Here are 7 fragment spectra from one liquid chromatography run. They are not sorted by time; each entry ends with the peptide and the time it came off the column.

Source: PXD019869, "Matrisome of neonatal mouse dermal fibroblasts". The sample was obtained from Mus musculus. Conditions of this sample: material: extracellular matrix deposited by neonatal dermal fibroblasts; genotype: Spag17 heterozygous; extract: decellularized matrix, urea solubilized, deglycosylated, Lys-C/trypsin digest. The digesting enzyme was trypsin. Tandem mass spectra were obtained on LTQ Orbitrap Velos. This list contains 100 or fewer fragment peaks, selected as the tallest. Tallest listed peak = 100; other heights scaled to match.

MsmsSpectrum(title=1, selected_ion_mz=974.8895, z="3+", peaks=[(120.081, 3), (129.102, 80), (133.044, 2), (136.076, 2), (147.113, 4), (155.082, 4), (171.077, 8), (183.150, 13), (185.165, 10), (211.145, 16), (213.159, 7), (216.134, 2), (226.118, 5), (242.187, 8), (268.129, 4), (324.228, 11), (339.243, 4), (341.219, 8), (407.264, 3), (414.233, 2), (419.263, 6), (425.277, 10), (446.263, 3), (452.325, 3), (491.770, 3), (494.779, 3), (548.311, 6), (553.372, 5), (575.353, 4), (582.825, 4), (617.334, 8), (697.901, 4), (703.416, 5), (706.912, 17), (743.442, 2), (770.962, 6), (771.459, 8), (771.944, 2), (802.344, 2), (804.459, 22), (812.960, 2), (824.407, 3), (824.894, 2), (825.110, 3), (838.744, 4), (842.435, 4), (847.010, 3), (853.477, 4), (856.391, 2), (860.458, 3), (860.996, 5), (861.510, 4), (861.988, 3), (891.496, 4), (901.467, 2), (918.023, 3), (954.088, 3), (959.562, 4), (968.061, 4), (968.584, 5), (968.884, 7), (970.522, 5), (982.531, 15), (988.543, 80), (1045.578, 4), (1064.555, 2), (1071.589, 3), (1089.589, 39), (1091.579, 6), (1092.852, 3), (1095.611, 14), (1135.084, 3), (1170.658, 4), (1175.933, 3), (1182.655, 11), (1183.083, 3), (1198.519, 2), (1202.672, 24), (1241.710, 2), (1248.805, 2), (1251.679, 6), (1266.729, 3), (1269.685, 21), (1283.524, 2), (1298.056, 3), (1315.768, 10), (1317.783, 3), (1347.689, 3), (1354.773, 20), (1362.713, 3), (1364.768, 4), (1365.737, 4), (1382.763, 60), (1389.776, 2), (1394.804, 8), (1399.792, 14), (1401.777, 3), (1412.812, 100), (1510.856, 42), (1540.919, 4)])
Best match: VIQLNREELSSLKPILTPSTGAGVGSKK [99%]
Peaks accounted for: 129.102 [y1-H2O]; 147.113 [y1]; 183.150 [PI-CO internal]; 185.165 [a2]; 211.145 [PI internal]; 213.159 [b2]; 216.134 [SK internal]; 242.187 [LK internal]; 324.228 [PIL internal]; 339.243 [LKP internal]; 341.219 [b3]; 419.263 [y4]; 425.277 [PILT internal]; 452.325 [LKPI internal]; 491.770 [b8++]; 494.779 [y11++]; 548.311 [b9++]; 575.353 [y6]; 582.825 [b10-H2O++]; 697.901 [y15-H2O++]; 703.416 [y8]; 706.912 [y15++]; 770.962 [y16++]; 771.459 [y16++ isotope]; 804.459 [y9]; 853.477 [b7]; 860.996 [b15++]; 891.496 [y10]; 959.562 [b17-NH3++]; 968.061 [b17++]; 968.884 [p-H2O+++]; 970.522 [y11-H2O]; 982.531 [b8]; 988.543 [y11]; 1071.589 [y12-H2O]; 1089.589 [y12]; 1095.611 [b9]; 1182.655 [b10]; 1202.672 [y13]; 1251.679 [b11-H2O]; 1269.685 [b11]; 1315.768 [y14]; 1354.773 [a12]; 1364.768 [b12-H2O]; 1365.737 [b12-NH3]; 1382.763 [b12]; 1394.804 [y15-H2O]; 1412.812 [y15]; 1510.856 [b13]; 1540.919 [y16]
Eluted at 71.0 min

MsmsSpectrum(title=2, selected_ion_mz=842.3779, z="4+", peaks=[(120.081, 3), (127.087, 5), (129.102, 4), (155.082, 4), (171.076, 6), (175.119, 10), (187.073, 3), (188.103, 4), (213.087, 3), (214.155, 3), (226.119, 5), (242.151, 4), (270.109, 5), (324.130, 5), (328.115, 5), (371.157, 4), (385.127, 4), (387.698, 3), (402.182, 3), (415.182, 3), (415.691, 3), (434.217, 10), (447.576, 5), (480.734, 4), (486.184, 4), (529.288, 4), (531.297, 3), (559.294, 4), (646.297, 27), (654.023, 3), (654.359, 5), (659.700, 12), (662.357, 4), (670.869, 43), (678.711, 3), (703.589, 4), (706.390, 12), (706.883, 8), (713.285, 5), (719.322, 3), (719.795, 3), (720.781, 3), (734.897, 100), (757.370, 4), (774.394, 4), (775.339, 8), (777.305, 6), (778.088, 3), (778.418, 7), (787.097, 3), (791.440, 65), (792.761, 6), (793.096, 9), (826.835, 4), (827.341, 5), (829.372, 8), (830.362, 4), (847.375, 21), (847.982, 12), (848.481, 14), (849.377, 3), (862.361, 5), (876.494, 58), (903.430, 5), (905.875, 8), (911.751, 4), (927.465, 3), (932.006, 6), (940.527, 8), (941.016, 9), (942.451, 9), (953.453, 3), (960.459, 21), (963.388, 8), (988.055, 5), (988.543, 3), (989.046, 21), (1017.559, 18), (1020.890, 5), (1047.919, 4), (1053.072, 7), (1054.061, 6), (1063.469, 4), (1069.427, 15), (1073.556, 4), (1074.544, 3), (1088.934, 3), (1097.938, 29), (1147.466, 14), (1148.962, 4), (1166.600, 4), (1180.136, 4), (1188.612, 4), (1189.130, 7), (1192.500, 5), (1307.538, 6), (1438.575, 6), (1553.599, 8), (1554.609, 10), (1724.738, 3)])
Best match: QIC[Carbamidomethyl]PFGSGIIVGPDDSAVDMDEC[Carbamidomethyl]KEPDVC[Carbamidomethyl]R [99%]
Peaks accounted for: 120.081 [immonium F]; 175.119 [y1]; 214.155 [a2]; 242.151 [b2]; 270.109 [GPD internal]; 328.115 [PDD internal]; 402.182 [b3]; 434.217 [y3]; 486.184 [PDDSA internal]; 646.297 [b5]; 713.285 [y18+++]; 719.795 [y11++]; 775.339 [y6]; 777.305 [y12++]; 826.835 [y13++]; 827.341 [y13++ isotope]; 829.372 [b8-H2O]; 830.362 [b8-NH3]; 847.375 [b8]; 862.361 [y14++]; 903.430 [y7]; 905.875 [y15++]; 942.451 [b9-H2O]; 960.459 [b9]; 963.388 [y16++]; 1020.890 [y17++]; 1063.469 [y8]; 1069.427 [y18++]; 1073.556 [b10]; 1088.934 [y19-H2O++]; 1097.938 [y19++]; 1147.466 [y20++]; 1192.500 [y9]; 1307.538 [y10]; 1438.575 [y11]; 1553.599 [y12]; 1554.609 [y12 isotope]
Eluted at 77.3 min

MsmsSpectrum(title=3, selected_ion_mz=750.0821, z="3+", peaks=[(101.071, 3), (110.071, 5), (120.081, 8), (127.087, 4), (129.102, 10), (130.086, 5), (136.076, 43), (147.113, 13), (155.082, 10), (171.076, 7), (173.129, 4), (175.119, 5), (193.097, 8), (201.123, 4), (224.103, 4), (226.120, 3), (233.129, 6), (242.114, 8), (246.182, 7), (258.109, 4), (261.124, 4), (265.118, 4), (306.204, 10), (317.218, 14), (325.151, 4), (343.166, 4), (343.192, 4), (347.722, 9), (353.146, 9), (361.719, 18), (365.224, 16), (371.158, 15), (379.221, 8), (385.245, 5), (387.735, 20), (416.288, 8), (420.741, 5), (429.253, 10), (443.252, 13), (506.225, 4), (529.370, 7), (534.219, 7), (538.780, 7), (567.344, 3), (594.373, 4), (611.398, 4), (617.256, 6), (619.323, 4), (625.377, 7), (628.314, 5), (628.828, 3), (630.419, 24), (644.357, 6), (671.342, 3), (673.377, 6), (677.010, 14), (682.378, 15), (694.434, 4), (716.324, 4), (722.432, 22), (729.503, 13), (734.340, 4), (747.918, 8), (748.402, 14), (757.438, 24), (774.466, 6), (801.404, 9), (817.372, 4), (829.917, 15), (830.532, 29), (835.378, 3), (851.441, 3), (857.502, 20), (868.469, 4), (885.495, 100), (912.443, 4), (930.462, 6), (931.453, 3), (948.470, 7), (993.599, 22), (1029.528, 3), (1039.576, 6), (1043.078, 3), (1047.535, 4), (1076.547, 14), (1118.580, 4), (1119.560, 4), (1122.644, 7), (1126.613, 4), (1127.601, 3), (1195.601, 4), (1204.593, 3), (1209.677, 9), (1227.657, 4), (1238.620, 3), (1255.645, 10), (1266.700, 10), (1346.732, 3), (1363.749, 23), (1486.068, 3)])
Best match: YPLRNLQPGSEYTVTLVAVK [99%]
Peaks accounted for: 101.071 [immonium Q]; 127.087 [PG-CO internal]; 129.102 [y1-H2O]; 130.086 [y1-NH3]; 136.076 [immonium Y]; 147.113 [y1]; 155.082 [PG internal]; 173.129 [TV-CO internal]; 201.123 [TV internal]; 224.103 [PGS-H2O internal]; 226.120 [QP internal]; 233.129 [a2]; 242.114 [PGS internal]; 246.182 [y2]; 261.124 [b2]; 265.118 [YT internal]; 317.218 [y3]; 371.158 [PGSE internal]; 379.221 [b6++]; 385.245 [TLVA internal]; 416.288 [y4]; 443.252 [b7++]; 529.370 [y5]; 534.219 [PGSEY internal]; 594.373 [PLRNL internal]; 619.323 [b11-H2O++]; 630.419 [y6]; 644.357 [b5]; 673.377 [y13-H2O++]; 682.378 [y13++]; 722.432 [PLRNLQ internal]; 757.438 [b6]; 801.404 [b14-NH3++]; 830.532 [y8]; 851.441 [b15-H2O++]; 857.502 [a7]; 868.469 [b7-NH3]; 885.495 [b7]; 993.599 [y9]; 1039.576 [b9]; 1122.644 [y10]; 1126.613 [b10]; 1209.677 [y11]; 1227.657 [a11]; 1238.620 [b11-NH3]; 1255.645 [b11]; 1266.700 [y12]; 1346.732 [y13-NH3]; 1363.749 [y13]
Eluted at 70.5 min

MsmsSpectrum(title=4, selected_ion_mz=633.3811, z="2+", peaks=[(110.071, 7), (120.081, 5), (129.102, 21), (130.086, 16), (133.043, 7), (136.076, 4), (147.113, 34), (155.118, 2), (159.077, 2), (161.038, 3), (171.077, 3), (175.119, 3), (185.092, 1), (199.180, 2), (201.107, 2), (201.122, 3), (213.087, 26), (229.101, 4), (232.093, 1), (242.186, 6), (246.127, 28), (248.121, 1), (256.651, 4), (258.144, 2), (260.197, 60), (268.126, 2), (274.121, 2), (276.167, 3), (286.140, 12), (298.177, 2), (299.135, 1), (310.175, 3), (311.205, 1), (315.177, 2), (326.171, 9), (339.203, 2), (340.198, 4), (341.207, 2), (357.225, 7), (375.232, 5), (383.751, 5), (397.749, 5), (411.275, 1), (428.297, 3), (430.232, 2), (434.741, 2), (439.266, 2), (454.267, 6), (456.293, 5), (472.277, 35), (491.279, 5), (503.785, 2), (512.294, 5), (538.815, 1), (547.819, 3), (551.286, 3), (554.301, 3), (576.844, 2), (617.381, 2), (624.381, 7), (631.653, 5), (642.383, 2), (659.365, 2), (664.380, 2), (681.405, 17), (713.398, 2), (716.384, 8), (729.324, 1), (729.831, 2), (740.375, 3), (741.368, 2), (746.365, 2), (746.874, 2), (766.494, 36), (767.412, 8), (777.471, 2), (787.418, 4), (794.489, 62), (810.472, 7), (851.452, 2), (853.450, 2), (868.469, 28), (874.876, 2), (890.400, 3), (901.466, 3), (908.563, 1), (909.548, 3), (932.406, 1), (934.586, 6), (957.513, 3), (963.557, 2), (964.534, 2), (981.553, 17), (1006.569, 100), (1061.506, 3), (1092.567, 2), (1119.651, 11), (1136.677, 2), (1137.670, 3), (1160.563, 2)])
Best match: LSRVPAGLPDLK [99%]
Peaks accounted for: 129.102 [y1-H2O]; 130.086 [y1-NH3]; 147.113 [y1]; 185.092 [PD-CO internal]; 201.122 [b2]; 213.087 [PD internal]; 242.186 [y2-H2O]; 260.197 [y2]; 326.171 [LPD internal]; 339.203 [PAGL internal]; 340.198 [b3-NH3]; 341.207 [b7++]; 357.225 [b3]; 397.749 [b8++]; 428.297 [a4]; 439.266 [b4-NH3]; 454.267 [y4-H2O]; 456.293 [b4]; 472.277 [y4]; 503.785 [b10++]; 551.286 [PAGLPD internal]; 576.844 [y11++]; 624.381 [b6]; 642.383 [y6]; 664.380 [b7-NH3]; 681.405 [b7]; 766.494 [a8]; 794.489 [b8]; 810.472 [y8]; 909.548 [y9]; 1006.569 [b10]; 1119.651 [b11]
Eluted at 40.8 min

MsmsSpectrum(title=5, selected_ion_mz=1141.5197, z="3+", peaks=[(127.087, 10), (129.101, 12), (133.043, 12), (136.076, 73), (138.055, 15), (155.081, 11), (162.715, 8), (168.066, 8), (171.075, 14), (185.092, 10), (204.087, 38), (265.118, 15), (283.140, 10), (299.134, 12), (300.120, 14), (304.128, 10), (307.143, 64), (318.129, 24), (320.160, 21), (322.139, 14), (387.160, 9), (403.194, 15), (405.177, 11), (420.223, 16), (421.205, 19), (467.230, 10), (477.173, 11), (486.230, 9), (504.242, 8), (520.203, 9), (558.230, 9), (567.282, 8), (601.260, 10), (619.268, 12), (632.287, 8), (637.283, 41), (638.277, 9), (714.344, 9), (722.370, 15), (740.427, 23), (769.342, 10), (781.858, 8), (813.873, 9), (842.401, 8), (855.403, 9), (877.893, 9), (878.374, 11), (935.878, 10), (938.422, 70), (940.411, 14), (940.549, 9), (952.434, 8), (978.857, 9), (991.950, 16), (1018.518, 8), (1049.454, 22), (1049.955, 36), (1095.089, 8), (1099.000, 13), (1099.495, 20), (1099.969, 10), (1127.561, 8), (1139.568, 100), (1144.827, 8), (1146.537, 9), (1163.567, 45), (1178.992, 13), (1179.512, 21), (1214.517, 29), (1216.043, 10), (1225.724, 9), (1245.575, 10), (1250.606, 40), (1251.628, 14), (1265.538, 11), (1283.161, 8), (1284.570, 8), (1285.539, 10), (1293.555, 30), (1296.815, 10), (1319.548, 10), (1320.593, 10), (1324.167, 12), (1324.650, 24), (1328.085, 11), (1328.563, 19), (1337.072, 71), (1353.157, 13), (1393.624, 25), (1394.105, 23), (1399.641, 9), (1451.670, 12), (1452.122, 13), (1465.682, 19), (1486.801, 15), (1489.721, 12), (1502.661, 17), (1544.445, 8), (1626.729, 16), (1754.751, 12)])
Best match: VGYTTDISGTAC[Carbamidomethyl]VDLDEC[Carbamidomethyl]SQSPKPC[Carbamidomethyl]NFIC[Carbamidomethyl]K [90%]
Peaks accounted for: 129.101 [a2]; 133.043 [immonium C(cam)]; 136.076 [immonium Y]; 185.092 [SP internal]; 265.118 [YT internal]; 300.120 [TTD-H2O internal]; 304.128 [GYT-H2O internal]; 307.143 [y2]; 318.129 [TTD internal]; 320.160 [b3]; 322.139 [GYT internal]; 403.194 [b4-H2O]; 420.223 [y3]; 421.205 [b4]; 504.242 [b5-H2O]; 619.268 [b6-H2O]; 632.287 [PC[Carbamidomethyl]NFI internal]; 637.283 [b6]; 877.893 [y14++]; 938.422 [y7]; 991.950 [y16++]; 1049.454 [y17++]; 1049.955 [y17++ isotope]; 1099.000 [y18++]; 1099.495 [y18++ isotope]; 1146.537 [y9-NH3]; 1163.567 [y9]; 1178.992 [y19++]; 1214.517 [y20++]; 1250.606 [y10]; 1284.570 [y22-H2O++]; 1293.555 [y22++]; 1328.085 [y23-H2O++]; 1328.563 [y23-NH3++]; 1337.072 [y23++]; 1393.624 [y24++]; 1465.682 [y12]; 1754.751 [y14]
Eluted at 68.0 min

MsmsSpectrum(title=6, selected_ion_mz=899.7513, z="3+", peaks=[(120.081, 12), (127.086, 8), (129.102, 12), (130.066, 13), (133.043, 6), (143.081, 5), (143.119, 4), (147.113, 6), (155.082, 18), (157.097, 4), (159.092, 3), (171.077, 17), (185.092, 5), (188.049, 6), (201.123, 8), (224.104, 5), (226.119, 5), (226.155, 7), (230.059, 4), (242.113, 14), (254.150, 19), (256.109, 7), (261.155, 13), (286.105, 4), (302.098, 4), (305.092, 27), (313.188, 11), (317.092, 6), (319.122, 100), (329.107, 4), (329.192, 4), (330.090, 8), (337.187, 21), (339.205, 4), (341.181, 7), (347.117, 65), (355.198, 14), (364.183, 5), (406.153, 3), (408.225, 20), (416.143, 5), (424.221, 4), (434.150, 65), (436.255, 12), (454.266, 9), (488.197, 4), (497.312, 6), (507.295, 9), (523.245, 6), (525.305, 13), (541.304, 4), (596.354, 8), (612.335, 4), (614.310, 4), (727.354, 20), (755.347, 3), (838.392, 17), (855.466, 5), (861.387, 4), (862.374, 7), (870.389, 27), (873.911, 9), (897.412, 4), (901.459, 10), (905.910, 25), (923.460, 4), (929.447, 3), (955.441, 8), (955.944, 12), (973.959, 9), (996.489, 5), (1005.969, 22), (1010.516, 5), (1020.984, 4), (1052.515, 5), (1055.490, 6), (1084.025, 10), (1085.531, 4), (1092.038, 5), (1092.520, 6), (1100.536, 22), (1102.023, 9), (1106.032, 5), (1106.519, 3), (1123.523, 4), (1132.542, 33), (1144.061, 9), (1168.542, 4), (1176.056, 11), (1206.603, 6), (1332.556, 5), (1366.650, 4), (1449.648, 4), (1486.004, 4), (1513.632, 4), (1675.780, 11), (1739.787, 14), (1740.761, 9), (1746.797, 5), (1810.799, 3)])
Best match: C[Carbamidomethyl]WSPGVTVAPEM[Oxidation]C[Carbamidomethyl]PIRSTEDFNK [90%]
Peaks accounted for: 120.081 [immonium F]; 127.086 [PG-CO internal]; 129.102 [y1-H2O]; 133.043 [a1]; 147.113 [y1]; 155.082 [PG internal]; 157.097 [GV internal]; 159.092 [immonium W]; 185.092 [SP internal]; 201.123 [VT internal]; 224.104 [SPG-H2O internal]; 242.113 [SPG internal]; 254.150 [PGV internal]; 261.155 [y2]; 319.122 [a2]; 329.107 [b2-H2O]; 341.181 [SPGV internal]; 347.117 [b2]; 355.198 [PGVT internal]; 406.153 [a3]; 408.225 [y3]; 416.143 [b3-H2O]; 434.150 [b3]; 454.266 [PGVTV internal]; 523.245 [y4]; 525.305 [PGVTVA internal]; 838.392 [y14-CH4SO++]; 861.387 [y14-H2O++]; 870.389 [y14++]; 873.911 [y15-CH4SO++]; 905.910 [y15++]; 955.441 [y16++]; 955.944 [y16++ isotope]; 996.489 [y8]; 1005.969 [y17++]; 1055.490 [b10]; 1084.025 [y19++]; 1092.520 [y9-NH3]; 1100.536 [y20-CH4SO++]; 1123.523 [y20-H2O++]; 1132.542 [y20++]; 1144.061 [y21-CH4SO++]; 1176.056 [y21++]; 1206.603 [y10]; 1366.650 [y11]; 1675.780 [y14-CH4SO]; 1739.787 [y14]; 1810.799 [y15]
Eluted at 57.6 min

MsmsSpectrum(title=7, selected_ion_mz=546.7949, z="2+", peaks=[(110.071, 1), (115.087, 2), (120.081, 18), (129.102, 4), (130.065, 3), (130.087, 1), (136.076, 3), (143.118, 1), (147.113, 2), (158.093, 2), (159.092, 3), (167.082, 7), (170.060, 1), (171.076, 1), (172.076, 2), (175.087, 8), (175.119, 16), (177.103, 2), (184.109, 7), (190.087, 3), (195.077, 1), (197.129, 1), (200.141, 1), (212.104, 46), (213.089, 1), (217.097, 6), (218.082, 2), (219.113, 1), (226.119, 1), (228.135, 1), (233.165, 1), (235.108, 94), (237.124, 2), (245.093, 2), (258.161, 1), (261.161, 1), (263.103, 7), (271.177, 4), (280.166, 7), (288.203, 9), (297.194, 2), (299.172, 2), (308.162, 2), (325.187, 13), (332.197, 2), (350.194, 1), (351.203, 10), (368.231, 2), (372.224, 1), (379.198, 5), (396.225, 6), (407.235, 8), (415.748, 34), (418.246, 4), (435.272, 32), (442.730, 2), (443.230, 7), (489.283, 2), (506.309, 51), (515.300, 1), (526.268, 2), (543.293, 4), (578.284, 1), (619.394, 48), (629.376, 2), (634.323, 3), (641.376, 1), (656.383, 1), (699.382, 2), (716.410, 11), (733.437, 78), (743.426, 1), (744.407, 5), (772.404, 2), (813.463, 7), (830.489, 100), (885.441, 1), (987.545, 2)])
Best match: DFPNLAFIR [99%]
Peaks accounted for: 120.081 [immonium F]; 158.093 [y1-NH3]; 175.119 [y1]; 184.109 [PN-CO internal]; 200.141 [NL-CO internal]; 212.104 [PN internal]; 219.113 [AF internal]; 228.135 [NL internal]; 233.165 [FI-CO internal]; 235.108 [a2]; 245.093 [b2-H2O]; 261.161 [FI internal]; 263.103 [b2]; 271.177 [y2-NH3]; 288.203 [y2]; 299.172 [NLA internal]; 325.187 [PNL internal]; 332.197 [LAF internal]; 396.225 [PNLA internal]; 407.235 [y7-NH3++]; 415.748 [y7++]; 418.246 [y3-NH3]; 435.272 [y3]; 489.283 [y8++]; 506.309 [y4]; 543.293 [PNLAF internal]; 619.394 [y5]; 716.410 [y6-NH3]; 733.437 [y6]; 813.463 [y7-NH3]; 830.489 [y7]
Eluted at 81.2 min